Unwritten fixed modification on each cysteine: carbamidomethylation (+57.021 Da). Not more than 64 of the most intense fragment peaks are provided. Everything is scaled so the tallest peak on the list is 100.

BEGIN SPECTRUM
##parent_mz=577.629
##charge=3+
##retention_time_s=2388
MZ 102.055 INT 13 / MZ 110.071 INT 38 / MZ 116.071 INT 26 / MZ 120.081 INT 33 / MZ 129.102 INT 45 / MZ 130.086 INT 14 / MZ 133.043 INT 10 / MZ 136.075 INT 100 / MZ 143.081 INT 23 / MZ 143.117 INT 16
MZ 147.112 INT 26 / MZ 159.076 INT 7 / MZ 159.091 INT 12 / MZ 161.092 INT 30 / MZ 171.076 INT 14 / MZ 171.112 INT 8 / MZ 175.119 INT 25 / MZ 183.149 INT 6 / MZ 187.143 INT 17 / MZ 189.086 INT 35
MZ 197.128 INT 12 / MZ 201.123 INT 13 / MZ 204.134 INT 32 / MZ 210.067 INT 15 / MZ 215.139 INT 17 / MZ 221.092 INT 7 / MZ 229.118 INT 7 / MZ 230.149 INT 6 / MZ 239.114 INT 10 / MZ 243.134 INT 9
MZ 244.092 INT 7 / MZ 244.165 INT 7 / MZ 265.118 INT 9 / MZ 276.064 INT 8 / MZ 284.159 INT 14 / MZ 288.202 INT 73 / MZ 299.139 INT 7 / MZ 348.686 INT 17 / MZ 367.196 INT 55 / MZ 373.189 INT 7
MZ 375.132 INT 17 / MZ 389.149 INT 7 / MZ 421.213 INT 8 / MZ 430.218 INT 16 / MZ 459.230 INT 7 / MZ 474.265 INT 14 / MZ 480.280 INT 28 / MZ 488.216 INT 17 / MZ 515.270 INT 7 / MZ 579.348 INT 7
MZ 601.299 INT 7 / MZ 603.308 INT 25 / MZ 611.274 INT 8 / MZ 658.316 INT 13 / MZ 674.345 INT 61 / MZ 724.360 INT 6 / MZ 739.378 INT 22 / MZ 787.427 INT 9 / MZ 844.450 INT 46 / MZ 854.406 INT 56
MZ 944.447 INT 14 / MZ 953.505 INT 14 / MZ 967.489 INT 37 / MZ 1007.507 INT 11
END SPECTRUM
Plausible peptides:
- HTKDEIYGIAEADLR, 99%
Modifications: none; Chemical formula: C75H119N21O26; Calculated monoisotopic mass: 1729.8635 Da; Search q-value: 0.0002; Protein match: Failed axon connections homolog (LOC116292858, A0A6P8HM51); Position in protein: 215-229; Measured neutral mass: 1729.865 Da
Peak assignments:
136.075	imm Y
288.202	y2
674.345	y6
844.450	y8
110.071	imm H
603.308	y5
175.119	y1
944.447	b8
474.265	y4
102.055	imm E
1007.507	y9
239.114	b2
787.427	y7
611.274	b5
724.360	b6

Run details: The sample under study is from Actinia fragacea. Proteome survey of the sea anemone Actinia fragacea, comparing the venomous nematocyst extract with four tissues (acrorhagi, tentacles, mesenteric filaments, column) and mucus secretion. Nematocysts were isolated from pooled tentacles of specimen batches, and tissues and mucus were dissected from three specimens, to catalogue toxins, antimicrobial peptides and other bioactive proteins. Experimental condition: extract: SDT buffer protein extract, trypsin digest. The peptides come from proteins digested with trypsin. Recorded on Q Exactive HF.